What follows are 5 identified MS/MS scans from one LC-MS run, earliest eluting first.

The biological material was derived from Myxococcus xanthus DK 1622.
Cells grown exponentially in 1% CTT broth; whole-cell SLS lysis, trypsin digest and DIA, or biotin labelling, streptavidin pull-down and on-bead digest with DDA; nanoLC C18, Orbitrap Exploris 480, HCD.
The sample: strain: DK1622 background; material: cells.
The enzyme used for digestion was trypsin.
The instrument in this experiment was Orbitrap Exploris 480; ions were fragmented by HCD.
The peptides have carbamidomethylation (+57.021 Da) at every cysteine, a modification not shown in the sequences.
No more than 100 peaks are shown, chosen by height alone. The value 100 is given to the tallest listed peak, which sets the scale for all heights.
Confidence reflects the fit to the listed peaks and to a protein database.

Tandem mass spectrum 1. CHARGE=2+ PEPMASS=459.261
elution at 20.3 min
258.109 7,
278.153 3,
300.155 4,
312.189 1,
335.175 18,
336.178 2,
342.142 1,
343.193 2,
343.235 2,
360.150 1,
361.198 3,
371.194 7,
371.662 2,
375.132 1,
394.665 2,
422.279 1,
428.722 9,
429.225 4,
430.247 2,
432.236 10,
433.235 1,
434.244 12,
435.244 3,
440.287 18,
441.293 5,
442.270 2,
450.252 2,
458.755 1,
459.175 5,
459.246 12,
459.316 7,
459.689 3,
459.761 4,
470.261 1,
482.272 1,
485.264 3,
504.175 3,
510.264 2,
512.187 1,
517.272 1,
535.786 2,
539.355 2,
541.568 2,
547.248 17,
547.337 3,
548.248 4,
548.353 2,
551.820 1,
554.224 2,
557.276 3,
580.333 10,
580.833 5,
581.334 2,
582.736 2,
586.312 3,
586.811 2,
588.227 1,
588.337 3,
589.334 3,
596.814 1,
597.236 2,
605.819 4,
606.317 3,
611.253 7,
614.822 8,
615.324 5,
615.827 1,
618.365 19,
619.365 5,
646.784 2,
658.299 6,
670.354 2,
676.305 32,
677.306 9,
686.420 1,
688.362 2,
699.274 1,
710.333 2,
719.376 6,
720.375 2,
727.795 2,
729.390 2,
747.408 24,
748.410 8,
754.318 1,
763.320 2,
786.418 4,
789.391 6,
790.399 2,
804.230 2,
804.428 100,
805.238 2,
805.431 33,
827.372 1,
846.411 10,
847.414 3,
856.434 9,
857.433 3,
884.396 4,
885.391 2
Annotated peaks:
* 278.153 = y(2)
* 335.175 = y(3)
* 434.244 = y(4)
* 618.365 = y(6)
* 747.408 = y(7)
* 804.428 = y(8)
* 300.155 = b(3)
* 371.194 = b(4)
* 729.390 = y(7)-H2O
* 786.418 = y(8)-H2O
* 450.252 = precursor-H2O 2+
* 258.109 = int GEA
* 336.178 = y(3) 13C
* 435.244 = y(4) 13C
* 619.365 = y(6) 13C
* 748.410 = y(7) 13C
* 805.431 = y(8) 13C
Proposed sequence: IGEALVGMK
Assignment confidence: very high, 99%

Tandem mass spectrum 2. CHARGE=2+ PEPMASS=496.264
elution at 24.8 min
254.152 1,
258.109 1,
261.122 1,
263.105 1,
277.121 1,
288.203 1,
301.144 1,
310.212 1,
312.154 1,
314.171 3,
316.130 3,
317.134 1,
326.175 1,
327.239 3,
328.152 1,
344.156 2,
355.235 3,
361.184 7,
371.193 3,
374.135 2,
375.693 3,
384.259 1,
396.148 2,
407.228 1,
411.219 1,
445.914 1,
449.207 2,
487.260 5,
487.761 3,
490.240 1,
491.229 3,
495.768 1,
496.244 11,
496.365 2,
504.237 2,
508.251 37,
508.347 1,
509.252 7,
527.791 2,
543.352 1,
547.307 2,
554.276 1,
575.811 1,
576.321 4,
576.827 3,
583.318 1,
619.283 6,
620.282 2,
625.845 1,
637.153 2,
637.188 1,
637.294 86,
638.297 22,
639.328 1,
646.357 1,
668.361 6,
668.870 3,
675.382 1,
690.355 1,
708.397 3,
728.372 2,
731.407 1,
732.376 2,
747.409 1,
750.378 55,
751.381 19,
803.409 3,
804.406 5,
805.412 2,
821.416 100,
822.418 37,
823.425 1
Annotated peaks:
* 361.184 = y(3)
* 508.251 = y(4)
* 637.294 = y(5)
* 750.378 = y(6)
* 375.693 = y(6) 2+
* 821.416 = y(7)
* 355.235 = b(4)
* 344.156 = y(3)-NH3
* 490.240 = y(4)-H2O
* 491.229 = y(4)-NH3
* 619.283 = y(5)-H2O
* 803.409 = y(7)-H2O
* 327.239 = a(4)
* 487.260 = precursor-H2O 2+
* 263.105 = int FD
* 277.121 = int EF
* 314.171 = int ALE
* 487.761 = precursor-H2O 2+ 13C
* 509.252 = y(4) 13C
* 620.282 = y(5)-H2O 13C
* 638.297 = y(5) 13C
* 751.381 = y(6) 13C
* 822.418 = y(7) 13C
* 823.425 = y(7) 13C2
Proposed sequence: GIALEFDAR
Assignment confidence: very high, 99%

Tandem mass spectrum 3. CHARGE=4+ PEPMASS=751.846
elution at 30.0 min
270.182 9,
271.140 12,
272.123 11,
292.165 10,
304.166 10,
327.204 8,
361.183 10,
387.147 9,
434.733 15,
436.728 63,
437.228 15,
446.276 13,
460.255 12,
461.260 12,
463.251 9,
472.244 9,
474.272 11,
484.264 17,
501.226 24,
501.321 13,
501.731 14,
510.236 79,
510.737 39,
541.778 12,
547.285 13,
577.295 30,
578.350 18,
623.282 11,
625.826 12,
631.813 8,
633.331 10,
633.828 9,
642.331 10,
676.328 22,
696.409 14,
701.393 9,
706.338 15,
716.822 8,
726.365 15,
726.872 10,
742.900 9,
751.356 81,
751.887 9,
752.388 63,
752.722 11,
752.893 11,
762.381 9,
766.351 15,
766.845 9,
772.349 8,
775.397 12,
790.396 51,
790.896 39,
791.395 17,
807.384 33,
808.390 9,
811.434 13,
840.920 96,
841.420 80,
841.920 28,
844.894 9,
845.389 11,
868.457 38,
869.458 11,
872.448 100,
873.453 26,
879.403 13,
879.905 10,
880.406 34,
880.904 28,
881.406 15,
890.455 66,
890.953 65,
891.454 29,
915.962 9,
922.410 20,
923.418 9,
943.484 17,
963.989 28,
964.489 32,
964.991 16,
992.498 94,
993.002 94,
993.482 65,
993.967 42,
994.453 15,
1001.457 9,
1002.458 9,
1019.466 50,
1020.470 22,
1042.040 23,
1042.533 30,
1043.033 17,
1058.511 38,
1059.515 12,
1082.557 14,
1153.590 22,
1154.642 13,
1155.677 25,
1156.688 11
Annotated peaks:
* 463.251 = y(5)
* 577.295 = y(6)
* 706.338 = y(7)
* 807.384 = y(8)
* 922.410 = y(9)
* 1019.466 = y(10)
* 510.236 = y(10) 2+
* 623.282 = y(12) 2+
* 844.894 = b(15) 2+
* 880.406 = b(16) 2+
* 1001.457 = y(10)-H2O
* 501.226 = y(10)-H2O 2+
* 501.731 = y(10)-H2O 2+ 13C
* 510.737 = y(10) 2+ 13C
* 808.390 = y(8) 13C
* 845.389 = b(15) 2+ 13C
* 880.904 = b(16) 2+ 13C
* 881.406 = b(16) 2+ 13C2
* 923.418 = y(9) 13C
* 1002.458 = y(10)-H2O 13C
* 1020.470 = y(10) 13C
Proposed sequence: LDVDGFSGFLSHHEFAPEPDTENSGATK
Assignment confidence: high, 90%
Apparently also in the isolation window: MVPPPPPPLDGVDAPVESVDAR (3+), giving y(3) 361.183, y(4) 460.255, y(5) 547.285, y(6) 676.328, y(7) 775.397, y(8) 872.448, y(9) 943.484, y(10) 1058.511

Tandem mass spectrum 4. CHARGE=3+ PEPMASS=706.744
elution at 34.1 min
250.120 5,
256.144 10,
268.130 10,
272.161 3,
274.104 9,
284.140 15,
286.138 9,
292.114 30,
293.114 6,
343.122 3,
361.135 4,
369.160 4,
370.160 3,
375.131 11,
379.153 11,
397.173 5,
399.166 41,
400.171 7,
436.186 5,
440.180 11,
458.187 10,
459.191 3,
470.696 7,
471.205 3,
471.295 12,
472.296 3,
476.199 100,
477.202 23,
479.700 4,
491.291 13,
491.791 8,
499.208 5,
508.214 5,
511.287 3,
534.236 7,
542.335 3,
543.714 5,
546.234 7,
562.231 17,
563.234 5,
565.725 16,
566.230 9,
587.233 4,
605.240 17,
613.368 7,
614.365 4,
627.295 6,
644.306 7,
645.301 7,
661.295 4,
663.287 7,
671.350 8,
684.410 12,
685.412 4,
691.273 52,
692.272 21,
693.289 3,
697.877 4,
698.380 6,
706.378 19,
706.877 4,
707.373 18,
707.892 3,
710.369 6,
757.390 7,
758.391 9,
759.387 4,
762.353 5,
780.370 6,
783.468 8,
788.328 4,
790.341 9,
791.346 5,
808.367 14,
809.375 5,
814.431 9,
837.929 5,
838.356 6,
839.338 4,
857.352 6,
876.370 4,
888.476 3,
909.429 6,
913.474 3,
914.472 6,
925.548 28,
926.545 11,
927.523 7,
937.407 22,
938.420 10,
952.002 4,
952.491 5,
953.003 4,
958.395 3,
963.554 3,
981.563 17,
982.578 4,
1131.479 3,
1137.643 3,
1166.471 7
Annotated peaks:
* 471.295 = y(4)
* 542.335 = y(5)
* 613.368 = y(6)
* 684.410 = y(7)
* 783.468 = y(8)
* 981.563 = y(10)
* 491.291 = y(10) 2+
* 814.431 = b(9)
* 927.523 = b(10)
* 1137.643 = b(12)
* 963.554 = y(10)-H2O
* 511.287 = b(6)-H2O
* 472.296 = y(4) 13C
* 491.791 = y(10) 2+ 13C
* 614.365 = y(6) 13C
* 685.412 = y(7) 13C
Proposed sequence: LAGSVTAVDIPLPTVAAAPVQK
Assignment confidence: high, 90%

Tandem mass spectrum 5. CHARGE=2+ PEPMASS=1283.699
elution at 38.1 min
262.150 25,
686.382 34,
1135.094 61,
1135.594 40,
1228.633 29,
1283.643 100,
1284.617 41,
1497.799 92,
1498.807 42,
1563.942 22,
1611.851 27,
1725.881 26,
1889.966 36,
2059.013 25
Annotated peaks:
* 262.150 = y(2)
* 686.382 = y(6)
* 1228.633 = y(12)
* 1497.799 = y(15)
* 1611.851 = y(16)
* 1725.881 = y(17)
* 2059.013 = y(20)
* 1135.094 = y(22) 2+
* 1135.594 = y(22) 2+ 13C
* 1498.807 = y(15) 13C
Proposed sequence: IAIPIAVYNNPATGGLDLSPDVISR
Assignment confidence: high, 90%